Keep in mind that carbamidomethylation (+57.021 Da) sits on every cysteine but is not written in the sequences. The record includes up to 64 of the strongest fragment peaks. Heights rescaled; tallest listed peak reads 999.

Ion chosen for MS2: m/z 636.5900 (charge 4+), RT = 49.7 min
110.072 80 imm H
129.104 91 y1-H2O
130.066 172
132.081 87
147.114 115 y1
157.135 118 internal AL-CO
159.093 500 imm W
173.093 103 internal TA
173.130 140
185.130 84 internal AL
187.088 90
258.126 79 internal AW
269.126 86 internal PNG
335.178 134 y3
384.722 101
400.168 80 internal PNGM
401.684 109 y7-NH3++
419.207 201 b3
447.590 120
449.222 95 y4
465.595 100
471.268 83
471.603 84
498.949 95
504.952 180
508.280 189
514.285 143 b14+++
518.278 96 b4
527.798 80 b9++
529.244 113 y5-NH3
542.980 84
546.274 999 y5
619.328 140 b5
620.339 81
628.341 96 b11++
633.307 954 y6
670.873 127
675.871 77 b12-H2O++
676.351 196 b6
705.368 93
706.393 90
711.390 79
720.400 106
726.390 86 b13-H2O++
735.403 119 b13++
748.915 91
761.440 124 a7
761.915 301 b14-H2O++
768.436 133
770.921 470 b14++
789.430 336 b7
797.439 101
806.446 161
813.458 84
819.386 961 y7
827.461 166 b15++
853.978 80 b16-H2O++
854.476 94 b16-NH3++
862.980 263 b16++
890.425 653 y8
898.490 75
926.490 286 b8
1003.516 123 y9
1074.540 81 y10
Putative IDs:
1. RFDVTGIHKNSITALAWSPNGMK (0.99)
Elemental formula: C113H179N33O32S
Theoretical neutral mass: 2542.3115 Da
Bonds covered: 17 of 22
Protein match: Tectonin beta-propeller repeat-containing protein 2 (TECPR2, O15040)
Position in protein: 119-141
Protein's organism: Homo sapiens

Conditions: The sample analysed here came from Homo sapiens. Protease: trypsin. Precursor fragmentation: HCD.